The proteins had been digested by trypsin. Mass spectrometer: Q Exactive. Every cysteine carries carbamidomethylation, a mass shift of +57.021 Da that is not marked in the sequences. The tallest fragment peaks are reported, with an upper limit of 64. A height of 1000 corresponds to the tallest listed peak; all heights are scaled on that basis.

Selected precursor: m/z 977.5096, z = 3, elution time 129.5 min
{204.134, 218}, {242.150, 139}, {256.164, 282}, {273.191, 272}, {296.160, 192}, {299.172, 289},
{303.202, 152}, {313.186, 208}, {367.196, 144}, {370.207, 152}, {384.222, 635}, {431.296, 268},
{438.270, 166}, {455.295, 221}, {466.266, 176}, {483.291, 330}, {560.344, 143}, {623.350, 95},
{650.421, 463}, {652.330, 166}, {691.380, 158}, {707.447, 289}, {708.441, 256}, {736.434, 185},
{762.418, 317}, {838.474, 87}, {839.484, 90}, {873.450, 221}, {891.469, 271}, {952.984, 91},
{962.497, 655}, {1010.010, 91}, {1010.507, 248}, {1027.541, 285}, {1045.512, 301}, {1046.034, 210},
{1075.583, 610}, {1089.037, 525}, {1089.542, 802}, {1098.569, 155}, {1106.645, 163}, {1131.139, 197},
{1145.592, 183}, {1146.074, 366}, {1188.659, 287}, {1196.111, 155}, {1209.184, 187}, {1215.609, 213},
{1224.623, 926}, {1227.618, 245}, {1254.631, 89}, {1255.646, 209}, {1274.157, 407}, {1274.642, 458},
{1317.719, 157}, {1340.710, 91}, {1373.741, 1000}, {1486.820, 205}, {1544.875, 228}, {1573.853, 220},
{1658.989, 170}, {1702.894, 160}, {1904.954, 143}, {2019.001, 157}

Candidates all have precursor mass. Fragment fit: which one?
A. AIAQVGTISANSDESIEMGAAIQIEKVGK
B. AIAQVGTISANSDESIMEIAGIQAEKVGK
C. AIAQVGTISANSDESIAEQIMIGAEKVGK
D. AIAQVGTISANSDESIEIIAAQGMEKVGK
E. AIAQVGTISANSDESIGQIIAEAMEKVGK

Candidate E, AIAQVGTISANSDESIGQIIAEAMEKVGK.

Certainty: firm, 99%
What each peak is:
  204.13 y2
  242.15 internal QI
  256.16 b3
  299.17 internal AQV
  303.20 y3
  313.19 internal IAQ
  367.20 b4-NH3
  384.22 b4
  431.30 y4
  455.30 a5
  466.27 b5-NH3
  483.29 b5
  560.34 y5
  623.35 b7-H2O
  691.38 y6
  736.43 b8-H2O
  762.42 y7
  873.45 y8-H2O
  891.47 y8
  952.98 y18²⁺
  962.50 y9
  1010.01 y19²⁺
  1045.51 y20²⁺
  1075.58 y10
  1089.04 y21²⁺
  1089.54 y21²⁺ isotope
  1145.59 y22²⁺
  1188.66 y11
  1196.11 y23²⁺
  1215.61 y24-H2O²⁺
  1224.62 y24²⁺
  1274.16 y25²⁺
  1373.74 y13
  1486.82 y14
  1573.85 y15
  1702.89 y16
  1904.95 y18
  2019.00 y19